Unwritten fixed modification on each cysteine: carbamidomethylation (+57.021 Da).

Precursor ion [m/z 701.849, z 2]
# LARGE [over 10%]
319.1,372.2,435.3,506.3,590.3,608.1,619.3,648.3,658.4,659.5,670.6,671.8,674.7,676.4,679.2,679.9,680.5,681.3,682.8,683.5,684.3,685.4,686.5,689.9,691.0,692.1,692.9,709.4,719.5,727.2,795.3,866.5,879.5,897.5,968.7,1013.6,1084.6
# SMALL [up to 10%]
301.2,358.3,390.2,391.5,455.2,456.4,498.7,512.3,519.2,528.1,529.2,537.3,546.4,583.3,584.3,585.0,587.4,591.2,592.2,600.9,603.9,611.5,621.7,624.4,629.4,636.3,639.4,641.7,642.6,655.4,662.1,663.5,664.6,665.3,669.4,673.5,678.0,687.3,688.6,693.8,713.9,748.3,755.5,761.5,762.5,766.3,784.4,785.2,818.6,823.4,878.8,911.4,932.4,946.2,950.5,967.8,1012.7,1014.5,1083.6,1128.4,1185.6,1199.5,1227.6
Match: CGTAFALGIACAGK(+6)
Est. probability: 0.99
Elemental formula: C53[13C]6H97N17O18S2
Backbone bonds with an ion: 6 of 13
From protein: 26S proteasome regulatory subunit RPN2 (RPN2, P32565)
Residues: 619-632
Taxon: Saccharomyces cerevisiae
Observed mass: 1401.683 Da
Order not shown by the fragments: C1-G2, L7-I9, A10-K14
Interpreted peaks:
692.9: prec-H2O²⁺
795.3: y8
866.5: y9
1013.6: y10
590.3: b6-H2O
1084.6: y11
319.1: b3
608.1: b6
372.2: b4-H2O
519.2: b5-H2O
665.3: y7-NH3
537.3: b5
390.2: b4
1185.6: y12
301.2: b3-H2O
591.2: b6-H2O+i
1014.5: y10+i
512.3: y5

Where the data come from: Species: Saccharomyces cerevisiae. Proteins were subjected to digestion with trypsin. Analysis was carried out on LTQ Orbitrap. Fragments were measured at unit resolution, so match them within 0.5 m/z.